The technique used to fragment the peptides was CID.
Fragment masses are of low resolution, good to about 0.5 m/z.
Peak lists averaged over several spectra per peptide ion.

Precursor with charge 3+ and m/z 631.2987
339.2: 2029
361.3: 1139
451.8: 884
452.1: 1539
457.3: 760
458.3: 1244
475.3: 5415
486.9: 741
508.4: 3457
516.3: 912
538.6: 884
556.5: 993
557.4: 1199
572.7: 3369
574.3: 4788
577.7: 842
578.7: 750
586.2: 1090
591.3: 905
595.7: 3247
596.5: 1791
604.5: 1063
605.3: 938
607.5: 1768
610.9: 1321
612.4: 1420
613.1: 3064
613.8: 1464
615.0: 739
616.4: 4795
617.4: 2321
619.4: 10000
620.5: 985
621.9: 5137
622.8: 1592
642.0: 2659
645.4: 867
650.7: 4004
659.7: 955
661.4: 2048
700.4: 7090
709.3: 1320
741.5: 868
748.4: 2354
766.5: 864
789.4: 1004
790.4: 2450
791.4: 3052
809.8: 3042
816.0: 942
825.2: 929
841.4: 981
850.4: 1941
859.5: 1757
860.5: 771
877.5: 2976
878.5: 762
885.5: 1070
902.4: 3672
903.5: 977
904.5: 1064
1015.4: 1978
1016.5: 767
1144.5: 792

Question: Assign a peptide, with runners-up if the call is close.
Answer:
1. NEQEQC[Carbamidomethyl]LIESSVNSVR [99%]

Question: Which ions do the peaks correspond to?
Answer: 361.3 is y3 | 475.3 is y4 | 574.3 is y5 | 661.4 is y6 | 748.4 is y7 | 877.5 is y8 | 825.2 is y14 2+ | 789.4 is b6 | 902.4 is b7 | 1015.4 is b8 | 508.4 is b8 2+ | 1144.5 is b9 | 572.7 is b9 2+ | 616.4 is b10 2+ | 709.3 is b12 2+ | 766.5 is b13 2+ | 809.8 is b14 2+ | 457.3 is y4-H2O | 458.3 is y4-NH3 | 486.9 is y9-H2O 2+ | 607.5 is b10-H2O 2+ | 700.4 is b12-H2O 2+ | 850.4 is b15-H2O 2+ | 859.5 is b15 2+ or y8-H2O | 878.5 is y8 M+1 | 903.5 is b7 M+1 | 1016.5 is b8 M+1

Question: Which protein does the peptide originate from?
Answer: Actin-related protein 2/3 complex subunit 4 (arc4, Q92352), residues 56 to 71.

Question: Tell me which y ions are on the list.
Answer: y3, y4, y5, y6, y7, y8 and y14.

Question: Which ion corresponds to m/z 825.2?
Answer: Peak m/z 825.2 -> y14 2+: the last 14 residues (QEQCLIESSVNSVR), charge 2+.

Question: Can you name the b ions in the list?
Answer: b6, b7, b8, b9, b10, b12, b13 and b14.